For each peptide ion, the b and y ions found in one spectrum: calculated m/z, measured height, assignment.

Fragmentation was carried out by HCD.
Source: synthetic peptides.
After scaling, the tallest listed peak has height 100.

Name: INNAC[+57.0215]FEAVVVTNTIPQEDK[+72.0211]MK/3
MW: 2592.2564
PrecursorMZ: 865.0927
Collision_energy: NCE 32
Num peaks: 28
147.11 13 y1
228.13 22 b2
278.15 4 y2
297.15 3 y4²⁺
342.18 7 b3
413.21 11 b4
474.23 36 y7²⁺
478.27 8 y3
573.24 1 b5
581.29 2 y9²⁺
593.30 6 y4
638.32 1 y10²⁺
722.34 4 y5
738.37 1 y12²⁺
787.91 1 y13²⁺
837.44 4 y14²⁺
872.96 2 y15²⁺
920.39 1 b8
947.45 100 y7
1060.53 5 y8
1091.03 4 y18²⁺
1161.58 3 y9
1275.62 2 y10
1318.65 1 b12
1376.67 6 y11
1475.74 2 y12
1533.74 1 b14
1743.87 2 b16

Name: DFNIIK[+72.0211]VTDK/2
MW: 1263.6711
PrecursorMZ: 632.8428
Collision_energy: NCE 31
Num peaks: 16
147.11 100 y1
262.14 18 y2
263.10 32 b2
377.15 63 b3
462.26 38 y4
490.23 27 b4
501.80 4 y8²⁺
502.28 6 b8²⁺
559.79 5 b9²⁺
575.33 15 y9²⁺
662.37 61 y5
775.46 97 y6
803.43 1 b6
888.54 13 y7
902.50 7 b7
1002.58 30 y8

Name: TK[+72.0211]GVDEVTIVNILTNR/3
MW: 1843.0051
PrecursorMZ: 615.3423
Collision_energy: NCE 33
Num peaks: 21
175.12 15 y1
289.16 8 y2
302.17 12 b2
359.19 5 b3
390.21 35 y3
401.20 5 b7²⁺
415.25 2 y7²⁺
451.73 16 b8²⁺
458.26 10 b4
503.29 66 y4
573.29 12 b5
616.38 29 y5
702.33 27 b6
730.42 100 y6
801.40 15 b7
829.49 70 y7
902.45 15 b8
942.57 21 y8
1015.53 4 b9
1043.62 15 y9
1228.64 2 b11

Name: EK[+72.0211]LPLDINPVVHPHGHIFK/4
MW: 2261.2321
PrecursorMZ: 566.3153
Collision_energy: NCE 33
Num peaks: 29
147.11 30 y1
201.12 17 y5³⁺
204.14 2 y3²⁺
294.18 29 y2
330.17 41 b2
407.27 7 y3
418.23 13 y7²⁺
423.24 22 y11³⁺
443.25 81 b3
486.76 11 y8²⁺
536.30 8 y9²⁺
540.30 8 b4
544.32 3 y4
585.83 10 y10²⁺
601.35 17 y5
619.33 4 b16³⁺
634.36 100 y11²⁺
653.39 8 b5
691.38 25 y12²⁺
714.40 9 b12²⁺
738.40 13 y6
768.41 31 b6
805.43 5 y14²⁺
835.46 70 y7
881.50 6 b7
972.52 17 y8
1071.58 19 y9
1170.65 4 y10
1267.71 3 y11

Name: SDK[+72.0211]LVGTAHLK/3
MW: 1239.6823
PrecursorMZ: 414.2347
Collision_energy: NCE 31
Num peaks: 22
147.11 42 y1
199.13 7 y3²⁺
203.07 31 b2
234.65 1 y4²⁺
258.64 1 b4²⁺
260.20 10 y2
285.17 11 y5²⁺
308.17 8 b5²⁺
313.68 6 y6²⁺
336.68 3 b6²⁺
363.22 9 y7²⁺
403.18 100 b3
419.76 3 y8²⁺
468.29 17 y4
516.27 27 b4
569.34 17 y5
577.33 1 y10²⁺
615.33 4 b5
626.36 100 y6
725.43 29 y7
773.40 1 b7
838.51 8 y8

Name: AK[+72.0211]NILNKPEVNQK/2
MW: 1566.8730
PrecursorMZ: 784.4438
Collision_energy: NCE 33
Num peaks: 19
147.11 13 y1
272.16 68 b2
275.17 9 y2
386.20 100 b3
389.21 24 y3
488.28 18 y4
499.29 49 b4
612.37 9 b5
617.33 5 y5
648.87 12 y11²⁺
714.38 98 y6
726.41 5 b6
748.93 6 y12²⁺
842.47 24 y7
956.52 46 y8
1069.60 56 y9
1182.68 20 y10
1293.72 5 b11
1296.73 26 y11